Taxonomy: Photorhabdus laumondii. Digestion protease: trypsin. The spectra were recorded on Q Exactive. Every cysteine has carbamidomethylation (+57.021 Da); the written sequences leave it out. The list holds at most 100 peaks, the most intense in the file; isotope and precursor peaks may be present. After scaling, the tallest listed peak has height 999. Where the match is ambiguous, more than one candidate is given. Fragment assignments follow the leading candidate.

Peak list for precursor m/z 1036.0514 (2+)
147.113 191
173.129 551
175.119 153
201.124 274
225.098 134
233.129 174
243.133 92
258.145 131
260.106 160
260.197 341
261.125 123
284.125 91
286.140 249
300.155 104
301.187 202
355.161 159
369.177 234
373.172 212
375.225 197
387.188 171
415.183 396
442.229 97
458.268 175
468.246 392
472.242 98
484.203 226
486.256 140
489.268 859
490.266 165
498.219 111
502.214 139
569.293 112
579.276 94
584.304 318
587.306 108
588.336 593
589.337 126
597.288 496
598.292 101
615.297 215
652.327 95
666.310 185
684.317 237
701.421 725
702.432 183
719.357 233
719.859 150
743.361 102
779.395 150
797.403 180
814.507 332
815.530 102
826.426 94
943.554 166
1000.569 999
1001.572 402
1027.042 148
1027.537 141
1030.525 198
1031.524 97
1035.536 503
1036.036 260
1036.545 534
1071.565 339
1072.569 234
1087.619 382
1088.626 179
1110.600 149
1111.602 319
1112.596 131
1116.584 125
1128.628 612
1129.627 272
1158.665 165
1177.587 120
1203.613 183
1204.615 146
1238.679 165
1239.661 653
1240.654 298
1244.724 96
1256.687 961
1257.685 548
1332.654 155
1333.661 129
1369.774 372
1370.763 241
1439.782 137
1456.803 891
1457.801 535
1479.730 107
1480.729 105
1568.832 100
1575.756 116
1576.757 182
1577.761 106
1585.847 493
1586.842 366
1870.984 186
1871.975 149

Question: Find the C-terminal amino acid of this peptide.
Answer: Lysine (K)

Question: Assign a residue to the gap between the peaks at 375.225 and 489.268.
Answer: A difference of 114.043 is observed; it matches asparagine (N), residue mass 114.043.

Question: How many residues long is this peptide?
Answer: 19 amino acid residues.

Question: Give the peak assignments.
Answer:
147.113 → y1
173.129 → a2
201.124 → b2
243.133 → internal LE
260.197 → y2
286.140 → internal N(deam)GL
300.155 → internal GLE
355.161 → b4-H2O
373.172 → b4
375.225 → y3
387.188 → internal GLES
415.183 → internal N(deam)GLE
442.229 → internal LVND
458.268 → a5
468.246 → b5-H2O
472.242 → y4-NH3
486.256 → b5
489.268 → y4
490.266 → y4 isotope
587.306 → a6
588.336 → y5
589.337 → y5 isotope
597.288 → b6-H2O
598.292 → b6-H2O isotope
615.297 → b6
684.317 → b7-H2O
701.421 → y6
702.432 → y6 isotope
797.403 → b8-H2O
814.507 → y7
943.554 → y8
1000.569 → y9
1001.572 → y9 isotope
1027.042 → precursor-H2O^2
1027.537 → precursor-H2O^2 isotope
1111.602 → y10-NH3
1112.596 → y10-NH3 isotope
1128.628 → y10
1129.627 → y10 isotope
1238.679 → y11-H2O
1239.661 → y11-NH3
1240.654 → y11-NH3 isotope
1256.687 → y11
1257.685 → y11 isotope
1369.774 → y12
1370.763 → y12 isotope
1439.782 → y13-NH3
1456.803 → y13
1457.801 → y13 isotope
1568.832 → y14-NH3
1585.847 → y14
1586.842 → y14 isotope
1870.984 → y17
1871.975 → y17 isotope

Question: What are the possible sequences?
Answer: TVN(deam)GLESIQQGEILVNDIK
Confidence: confident, 98%
Close rivals: nothing close

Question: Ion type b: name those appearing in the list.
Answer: b2, b4, b5 and b6.

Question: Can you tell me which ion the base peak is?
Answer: m/z 1000.569 is y9: the last 9 residues (GEILVNDIK), charge 1+.

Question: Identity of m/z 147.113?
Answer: It is y1 at m/z 147.113: the last residue (K), charge 1+.